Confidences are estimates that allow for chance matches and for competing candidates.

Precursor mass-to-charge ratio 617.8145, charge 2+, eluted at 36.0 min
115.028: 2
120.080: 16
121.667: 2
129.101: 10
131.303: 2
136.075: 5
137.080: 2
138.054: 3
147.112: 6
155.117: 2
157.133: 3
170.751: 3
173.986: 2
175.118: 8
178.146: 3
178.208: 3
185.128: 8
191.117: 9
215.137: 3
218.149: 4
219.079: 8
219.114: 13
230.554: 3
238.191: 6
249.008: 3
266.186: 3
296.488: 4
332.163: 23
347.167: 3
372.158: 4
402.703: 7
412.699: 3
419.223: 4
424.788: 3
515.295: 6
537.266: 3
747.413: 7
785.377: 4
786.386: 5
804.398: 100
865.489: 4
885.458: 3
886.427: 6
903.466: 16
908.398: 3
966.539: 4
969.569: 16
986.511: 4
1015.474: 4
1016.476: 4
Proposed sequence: IAM(ox)VPFNVGDR (prob. 0.99)
PTMs: oxidation on M3
Calculated monoisotopic mass: 1233.6176 Da
Precursor mass error: -2.5 ppm
Share of listed intensity explained: 54%
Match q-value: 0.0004
From protein: Altronate dehydratase (Fjoh_4258, A5FBZ9)
Protein's organism: Flavobacterium johnsoniae
Measured neutral mass: 1233.614 Da
Identified fragments:
* 120.080 = F immonium
* 157.133 = a2
* 175.118 = y1
* 185.128 = b2
* 219.079 = int. AM(ox)
* 332.163 = b3
* 347.167 = y3
* 402.703 = y7^2
* 786.386 = y7-H2O
* 804.398 = y7
* 885.458 = y8-H2O
* 903.466 = y8
Likely interfering peptide: FAETTFNEFK, 2+, precursor 617.29. Ions: y1 147.112, b2 219.114, y4 537.266, y6 785.377, y7 886.427, y8 1015.474

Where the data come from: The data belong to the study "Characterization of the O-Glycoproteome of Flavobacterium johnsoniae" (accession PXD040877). Species of origin: Flavobacterium johnsoniae UW101. Sample details: strain: UW101; extract: SDS-PAGE gel bands, trypsin digest. Enzymatic digestion was performed using trypsin. Acquisition was done on Orbitrap Fusion Lumos.